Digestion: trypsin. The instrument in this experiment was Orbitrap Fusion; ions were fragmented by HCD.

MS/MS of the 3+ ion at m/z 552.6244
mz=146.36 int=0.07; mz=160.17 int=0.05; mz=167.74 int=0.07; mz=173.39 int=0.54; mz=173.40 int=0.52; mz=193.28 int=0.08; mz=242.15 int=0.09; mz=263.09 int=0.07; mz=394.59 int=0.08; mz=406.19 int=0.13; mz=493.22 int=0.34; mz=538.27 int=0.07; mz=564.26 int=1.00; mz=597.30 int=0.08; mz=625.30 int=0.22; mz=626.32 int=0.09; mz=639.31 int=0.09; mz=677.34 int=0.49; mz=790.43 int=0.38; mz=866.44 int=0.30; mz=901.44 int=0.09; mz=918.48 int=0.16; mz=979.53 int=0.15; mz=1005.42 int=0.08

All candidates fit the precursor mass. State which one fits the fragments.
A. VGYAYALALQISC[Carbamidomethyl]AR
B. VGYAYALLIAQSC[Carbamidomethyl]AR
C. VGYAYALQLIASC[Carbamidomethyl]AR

C fits best. Matched b and y fragment ions: 4 for A, 4 for B and 9 for C.

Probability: 0.99
Ion assignments:
| m/z | ion |
|---|---|
| 242.15 | internal LQ |
| 406.19 | y3 |
| 493.22 | y4 |
| 564.26 | y5 |
| 625.30 | b6 |
| 677.34 | y6 |
| 790.43 | y7 |
| 866.44 | b8 |
| 918.48 | y8 |
| 979.53 | b9 |